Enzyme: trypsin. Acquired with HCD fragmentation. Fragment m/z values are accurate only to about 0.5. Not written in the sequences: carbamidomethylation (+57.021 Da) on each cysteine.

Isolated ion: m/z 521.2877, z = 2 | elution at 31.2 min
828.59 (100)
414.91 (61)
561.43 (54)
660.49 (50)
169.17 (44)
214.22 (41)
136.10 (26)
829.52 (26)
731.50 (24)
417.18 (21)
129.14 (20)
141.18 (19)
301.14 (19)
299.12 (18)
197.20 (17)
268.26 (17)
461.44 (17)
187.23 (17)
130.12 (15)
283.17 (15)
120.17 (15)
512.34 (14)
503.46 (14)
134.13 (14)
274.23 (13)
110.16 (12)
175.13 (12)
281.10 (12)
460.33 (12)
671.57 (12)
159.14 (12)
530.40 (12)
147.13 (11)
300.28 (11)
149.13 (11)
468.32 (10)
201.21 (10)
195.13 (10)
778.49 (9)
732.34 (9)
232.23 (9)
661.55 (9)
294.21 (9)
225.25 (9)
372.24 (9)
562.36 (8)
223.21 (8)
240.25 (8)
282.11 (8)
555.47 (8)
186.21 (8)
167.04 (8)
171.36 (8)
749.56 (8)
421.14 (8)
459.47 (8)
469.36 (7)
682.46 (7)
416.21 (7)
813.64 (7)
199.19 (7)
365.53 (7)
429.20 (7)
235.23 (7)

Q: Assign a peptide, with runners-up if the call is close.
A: VNPAVTGEVR (0.99)

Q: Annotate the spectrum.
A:
- y8+, 828.59
- y8++, 414.91
- y5+, 561.43
- y6+, 660.49
- b2+, 214.22
- y8+ M+1, 829.52
- y7+, 731.50
- b2-NH3+, 197.20
- precursor-H2O++, 512.34
- y2+, 274.23
- y1+, 175.13
- y4+, 460.33
- y7+ M+1, 732.34
- y6+ M+1, 661.55
- b3-NH3+, 294.21
- y5+ M+1, 562.36
- a2+, 186.21

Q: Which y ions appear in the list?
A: y1, y2, y4, y5, y6, y7 and y8.

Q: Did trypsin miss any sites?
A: Zero missed sites.

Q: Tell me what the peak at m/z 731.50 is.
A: Assignment for m/z 731.50: y7+, i.e. the last 7 residues (AVTGEVR), charge 1+.